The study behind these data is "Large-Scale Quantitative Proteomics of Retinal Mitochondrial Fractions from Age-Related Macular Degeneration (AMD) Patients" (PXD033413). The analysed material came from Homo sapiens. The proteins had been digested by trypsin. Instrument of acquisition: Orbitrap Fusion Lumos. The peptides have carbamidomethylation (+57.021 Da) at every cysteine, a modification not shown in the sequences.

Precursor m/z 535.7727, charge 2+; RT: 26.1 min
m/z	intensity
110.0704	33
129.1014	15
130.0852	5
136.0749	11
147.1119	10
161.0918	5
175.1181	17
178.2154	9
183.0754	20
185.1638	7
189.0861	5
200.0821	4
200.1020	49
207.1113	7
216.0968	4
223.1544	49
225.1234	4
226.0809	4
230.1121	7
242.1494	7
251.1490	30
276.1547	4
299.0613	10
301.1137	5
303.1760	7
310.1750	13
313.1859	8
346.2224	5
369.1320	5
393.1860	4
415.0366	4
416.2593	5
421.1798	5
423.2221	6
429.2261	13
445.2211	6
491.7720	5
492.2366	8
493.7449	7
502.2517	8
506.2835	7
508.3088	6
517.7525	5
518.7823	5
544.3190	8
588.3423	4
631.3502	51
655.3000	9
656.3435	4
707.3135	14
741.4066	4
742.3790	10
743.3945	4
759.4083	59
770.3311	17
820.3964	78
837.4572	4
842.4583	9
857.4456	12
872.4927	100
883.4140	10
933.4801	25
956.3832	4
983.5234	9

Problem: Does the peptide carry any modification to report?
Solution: The answer is no.

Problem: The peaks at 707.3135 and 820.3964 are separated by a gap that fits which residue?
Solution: The match is leucine or isoleucine (L/I): gap 113.0829, residue mass 113.0841.

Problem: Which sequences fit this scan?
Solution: HILSQEGMR (prob. 98%)

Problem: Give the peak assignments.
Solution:
- 175.1181: y1
- 707.3135: y6
- 820.3964: y7
- 933.4801: y8
- 251.1490: b2
- 346.2224: b3-H2O
- 223.1544: a2
- 110.0704: imm H
Likely also present: AQLQSQLQR (2+, m/z 536.30): b2 200.1020, y2 303.1760, b3 313.1859, y3 416.2593, y4 544.3190, y5 631.3502, y6 759.4083, y7 872.4927